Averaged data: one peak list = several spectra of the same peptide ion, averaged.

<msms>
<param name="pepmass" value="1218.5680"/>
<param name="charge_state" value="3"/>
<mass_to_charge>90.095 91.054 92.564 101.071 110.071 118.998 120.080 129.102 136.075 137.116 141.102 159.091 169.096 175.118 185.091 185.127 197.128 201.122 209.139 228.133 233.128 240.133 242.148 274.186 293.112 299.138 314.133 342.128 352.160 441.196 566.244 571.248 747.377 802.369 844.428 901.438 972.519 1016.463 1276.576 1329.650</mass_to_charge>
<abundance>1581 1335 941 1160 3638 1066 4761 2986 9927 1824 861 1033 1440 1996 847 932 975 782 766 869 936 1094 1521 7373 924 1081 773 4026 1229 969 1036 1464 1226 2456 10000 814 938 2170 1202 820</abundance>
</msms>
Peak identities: 101.071 = immonium Q | 110.071 = immonium H | 120.080 = immonium F | 136.075 = immonium Y | 175.118 = y1 | 197.128 = a2 | 228.133 = internal IN | 274.186 = y2 | 293.112 = internal YE | 342.128 = internal PDE | 352.160 = internal HVD | 441.196 = internal PDEV | 566.244 = b5 | 571.248 = internal PPFND | 747.377 = y6 | 802.369 = b7 | 844.428 = y7 | 901.438 = b8 | 972.519 = y8 | 1016.463 = b9 | 1276.576 = b11 | 1329.650 = y11
Putative peptide: E[-18.0106]IPDEVHVDPYLCTYYYEINN[+0.9840]QKPPFNDVR 55% / E[-18.0106]IPDEVHVDPYLCTYYYEIN[+0.9840]NQKPPFNDVR 35%
From protein: Periplasmic oligopeptide-binding protein OppA (oppA, P23843); Taxon: Escherichia coli

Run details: organism=Escherichia coli. The fragments were produced by HCD.